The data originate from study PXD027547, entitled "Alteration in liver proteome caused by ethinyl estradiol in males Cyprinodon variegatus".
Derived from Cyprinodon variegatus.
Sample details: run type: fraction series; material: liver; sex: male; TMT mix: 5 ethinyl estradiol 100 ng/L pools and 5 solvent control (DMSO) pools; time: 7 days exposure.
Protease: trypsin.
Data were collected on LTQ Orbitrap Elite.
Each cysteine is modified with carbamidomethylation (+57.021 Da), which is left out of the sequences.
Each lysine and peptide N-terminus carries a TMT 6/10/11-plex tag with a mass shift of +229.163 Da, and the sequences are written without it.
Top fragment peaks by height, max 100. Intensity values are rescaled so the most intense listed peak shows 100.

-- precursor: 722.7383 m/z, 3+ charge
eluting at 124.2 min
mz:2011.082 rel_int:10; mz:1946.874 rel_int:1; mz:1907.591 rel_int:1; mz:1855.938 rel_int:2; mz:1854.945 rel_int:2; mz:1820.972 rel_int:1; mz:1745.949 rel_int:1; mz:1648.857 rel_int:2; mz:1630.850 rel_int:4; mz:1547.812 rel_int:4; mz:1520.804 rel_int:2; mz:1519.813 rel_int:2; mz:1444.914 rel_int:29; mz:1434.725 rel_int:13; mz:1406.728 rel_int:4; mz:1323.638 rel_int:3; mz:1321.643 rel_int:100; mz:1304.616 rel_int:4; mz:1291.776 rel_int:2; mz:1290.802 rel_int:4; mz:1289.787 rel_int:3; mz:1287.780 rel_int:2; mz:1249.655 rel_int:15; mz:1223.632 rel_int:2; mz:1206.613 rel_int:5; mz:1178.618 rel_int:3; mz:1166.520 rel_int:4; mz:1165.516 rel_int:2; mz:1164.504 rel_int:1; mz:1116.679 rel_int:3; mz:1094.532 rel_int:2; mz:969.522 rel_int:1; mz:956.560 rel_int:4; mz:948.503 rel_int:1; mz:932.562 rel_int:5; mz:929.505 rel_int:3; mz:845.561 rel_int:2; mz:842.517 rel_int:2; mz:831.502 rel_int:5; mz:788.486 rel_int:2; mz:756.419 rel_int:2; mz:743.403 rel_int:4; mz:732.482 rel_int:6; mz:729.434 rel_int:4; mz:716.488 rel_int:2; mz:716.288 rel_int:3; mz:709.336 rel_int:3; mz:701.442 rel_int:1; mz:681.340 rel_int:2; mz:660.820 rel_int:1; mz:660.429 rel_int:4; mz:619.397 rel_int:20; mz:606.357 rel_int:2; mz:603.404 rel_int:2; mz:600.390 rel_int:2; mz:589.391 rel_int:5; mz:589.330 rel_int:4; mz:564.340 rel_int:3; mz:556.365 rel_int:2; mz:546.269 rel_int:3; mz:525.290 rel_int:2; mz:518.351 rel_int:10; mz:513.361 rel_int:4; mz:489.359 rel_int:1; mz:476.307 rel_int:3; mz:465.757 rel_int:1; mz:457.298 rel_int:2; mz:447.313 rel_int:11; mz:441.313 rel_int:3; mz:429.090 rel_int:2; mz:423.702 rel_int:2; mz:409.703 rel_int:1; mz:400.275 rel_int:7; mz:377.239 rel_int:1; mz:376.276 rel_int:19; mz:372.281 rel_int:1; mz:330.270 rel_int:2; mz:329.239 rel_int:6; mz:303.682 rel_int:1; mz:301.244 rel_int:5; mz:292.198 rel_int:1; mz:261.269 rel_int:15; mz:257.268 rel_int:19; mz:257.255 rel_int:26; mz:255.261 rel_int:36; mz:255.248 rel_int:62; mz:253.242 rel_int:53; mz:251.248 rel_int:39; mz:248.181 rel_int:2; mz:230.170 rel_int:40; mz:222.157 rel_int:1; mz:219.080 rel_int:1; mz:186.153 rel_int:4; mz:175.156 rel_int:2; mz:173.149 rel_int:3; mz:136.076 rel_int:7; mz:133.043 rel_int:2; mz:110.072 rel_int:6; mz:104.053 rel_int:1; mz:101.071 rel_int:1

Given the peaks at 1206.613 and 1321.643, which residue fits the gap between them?
The two peaks differ by 115.030; this matches aspartate (D), residue mass 115.027.

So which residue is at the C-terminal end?
Lysine, K.

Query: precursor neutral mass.
2165.193 Da, found by subtracting 1.00728 from the m/z and multiplying the difference by 3.

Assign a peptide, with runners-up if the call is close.
YGRPGVSMEDIITAAK
Posterior probability: 0.99

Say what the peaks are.
104.053  immonium M
136.076  immonium Y
230.170  cleaved tag
303.682  b3++
376.276  y1
447.313  y2
518.351  y3
589.330  b3-NH3
606.357  b3
619.397  y4
732.482  y5
743.403  b5-NH3
845.561  y6
929.505  b7-NH3
1178.618  a9
1206.613  b9
1304.616  b10-NH3
1321.643  b10
1406.728  a11
1434.725  b11
1519.813  a12
1520.804  a12 isotope
1547.812  b12
1630.850  b13-H2O
1648.857  b13

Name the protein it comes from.
ATP-binding cassette, sub-family B (MDR/TAP), member 11b (A0A3Q2CPV8), residues 534 to 549; the same sequence is also encoded elsewhere (other genes: 6).

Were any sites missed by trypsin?
None.